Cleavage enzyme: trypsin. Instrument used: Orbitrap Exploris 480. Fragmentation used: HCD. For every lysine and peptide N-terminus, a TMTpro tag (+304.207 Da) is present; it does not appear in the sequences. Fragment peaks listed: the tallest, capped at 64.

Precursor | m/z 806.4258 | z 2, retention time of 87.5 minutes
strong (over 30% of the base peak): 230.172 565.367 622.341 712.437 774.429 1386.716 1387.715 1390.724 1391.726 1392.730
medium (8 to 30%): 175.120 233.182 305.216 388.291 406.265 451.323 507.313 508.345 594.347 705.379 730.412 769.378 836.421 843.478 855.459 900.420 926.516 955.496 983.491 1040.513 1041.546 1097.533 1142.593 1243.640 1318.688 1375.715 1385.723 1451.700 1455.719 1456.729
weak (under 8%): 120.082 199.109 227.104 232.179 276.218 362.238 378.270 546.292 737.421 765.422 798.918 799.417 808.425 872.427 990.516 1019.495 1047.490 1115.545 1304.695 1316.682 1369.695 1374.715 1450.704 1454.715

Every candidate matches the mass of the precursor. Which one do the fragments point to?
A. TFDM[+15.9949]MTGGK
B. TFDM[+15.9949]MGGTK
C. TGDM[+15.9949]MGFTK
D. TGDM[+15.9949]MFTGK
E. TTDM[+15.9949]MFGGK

TTDM[+15.9949]MFGGK, choice E.

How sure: very high
Marked peaks:
774.43 → p-CH4SO^2
622.34 → b3
565.37 → y3
712.44 → y4
926.52 → y6-CH4SO
406.27 → b1
305.22 → cleaved tag
836.42 → b5-CH4SO
705.38 → b4-CH4SO
451.32 → y1
983.49 → b6-CH4SO
508.35 → y2
843.48 → y5
594.35 → a3
1142.59 → y8-CH4SO
1040.51 → b7-CH4SO
769.38 → b4
1041.55 → y7-CH4SO
507.31 → b2
900.42 → b5
1097.53 → b8-CH4SO
378.27 → a1
120.08 → imm F
1047.49 → b6
990.52 → y6
872.43 → a5
1019.50 → a6